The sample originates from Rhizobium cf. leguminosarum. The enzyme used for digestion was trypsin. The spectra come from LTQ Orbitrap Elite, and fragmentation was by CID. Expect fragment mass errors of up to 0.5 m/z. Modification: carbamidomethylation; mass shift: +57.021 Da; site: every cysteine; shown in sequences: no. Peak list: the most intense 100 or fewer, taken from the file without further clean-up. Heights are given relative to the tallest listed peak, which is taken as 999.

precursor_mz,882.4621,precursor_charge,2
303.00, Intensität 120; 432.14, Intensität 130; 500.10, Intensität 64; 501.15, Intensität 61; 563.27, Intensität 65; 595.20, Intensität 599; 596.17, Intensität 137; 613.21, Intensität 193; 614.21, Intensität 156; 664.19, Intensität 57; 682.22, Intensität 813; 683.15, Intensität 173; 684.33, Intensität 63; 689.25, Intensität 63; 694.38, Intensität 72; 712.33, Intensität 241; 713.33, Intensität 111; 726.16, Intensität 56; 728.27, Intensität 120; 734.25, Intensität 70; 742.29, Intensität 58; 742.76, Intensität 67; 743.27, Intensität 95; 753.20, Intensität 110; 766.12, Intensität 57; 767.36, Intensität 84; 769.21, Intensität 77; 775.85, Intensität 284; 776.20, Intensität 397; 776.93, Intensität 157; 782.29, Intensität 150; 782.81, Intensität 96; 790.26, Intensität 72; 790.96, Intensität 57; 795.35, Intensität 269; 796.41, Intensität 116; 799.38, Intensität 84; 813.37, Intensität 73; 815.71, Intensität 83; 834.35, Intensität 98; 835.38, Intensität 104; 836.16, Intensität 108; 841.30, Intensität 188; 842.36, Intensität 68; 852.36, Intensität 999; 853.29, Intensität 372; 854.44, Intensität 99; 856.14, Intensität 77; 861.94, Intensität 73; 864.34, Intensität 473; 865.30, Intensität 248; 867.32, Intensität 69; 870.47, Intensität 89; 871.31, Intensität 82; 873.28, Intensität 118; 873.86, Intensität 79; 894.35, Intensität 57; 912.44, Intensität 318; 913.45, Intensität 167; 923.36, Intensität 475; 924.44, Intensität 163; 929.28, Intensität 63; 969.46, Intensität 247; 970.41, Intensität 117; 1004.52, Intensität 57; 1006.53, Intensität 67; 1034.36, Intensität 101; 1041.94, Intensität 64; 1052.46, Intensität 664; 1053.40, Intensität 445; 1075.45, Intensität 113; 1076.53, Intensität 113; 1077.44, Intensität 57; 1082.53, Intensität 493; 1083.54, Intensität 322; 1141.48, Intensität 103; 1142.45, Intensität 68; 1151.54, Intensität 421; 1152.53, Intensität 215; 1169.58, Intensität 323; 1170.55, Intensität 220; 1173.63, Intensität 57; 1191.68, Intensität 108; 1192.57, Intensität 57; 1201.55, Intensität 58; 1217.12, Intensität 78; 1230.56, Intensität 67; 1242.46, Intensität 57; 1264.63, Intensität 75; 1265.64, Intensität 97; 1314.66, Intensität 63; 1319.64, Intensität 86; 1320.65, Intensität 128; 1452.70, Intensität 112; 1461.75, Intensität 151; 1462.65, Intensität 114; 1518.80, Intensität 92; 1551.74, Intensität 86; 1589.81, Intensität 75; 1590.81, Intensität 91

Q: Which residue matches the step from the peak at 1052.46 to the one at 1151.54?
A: Delta = 99.08; match: valine (V) (residue mass 99.07).

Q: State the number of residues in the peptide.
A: 17 residues.

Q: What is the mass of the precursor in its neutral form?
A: The value is 1762.910 Da, the product of (m/z − 1.00728) and 2.

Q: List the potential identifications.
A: LVTDALVEAGLSYEGAR (secure)

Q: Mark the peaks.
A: y3 303.00 | y4 432.14 | b5 500.10 | y5 595.20 | y5 isotope 596.17 | b6 613.21 | y6-H2O 664.19 | y6 682.22 | y6 isotope 683.15 | b7-H2O 694.38 | b7 712.33 | b7 isotope 713.33 | y15++ 776.20 | y7 795.35 | y7 isotope 796.41 | a8 813.37 | y8-H2O 834.35 | y8-NH3 835.38 | b8 841.30 | b8 isotope 842.36 | y8 852.36 | y8 isotope 853.29 | precursor-H2O++ 873.28 | b9-H2O 894.35 | b9 912.44 | b9 isotope 913.45 | y9 923.36 | y9 isotope 924.44 | b10 969.46 | b10 isotope 970.41 | y10 1052.46 | y10 isotope 1053.40 | b11 1082.53 | b11 isotope 1083.54 | y11 1151.54 | y11 isotope 1152.53 | b12 1169.58 | b12 isotope 1170.55 | y12 1264.63 | b13-H2O 1314.66 | b14 1461.75 | b14 isotope 1462.65 | b15 1518.80 | y15 1551.74 | b16 1589.81 | b16 isotope 1590.81

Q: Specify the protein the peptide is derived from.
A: Glycine--tRNA ligase beta subunit (glyS, A0A7Z0IXX0, Rhizobium leguminosarum), residues 28 to 44; the same sequence is also encoded elsewhere (other genes: 1).

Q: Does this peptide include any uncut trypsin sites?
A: Count: 0.

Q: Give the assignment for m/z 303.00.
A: The ion y3 gives the peak at m/z 303.00; it corresponds to the last 3 residues (GAR), charge 1+.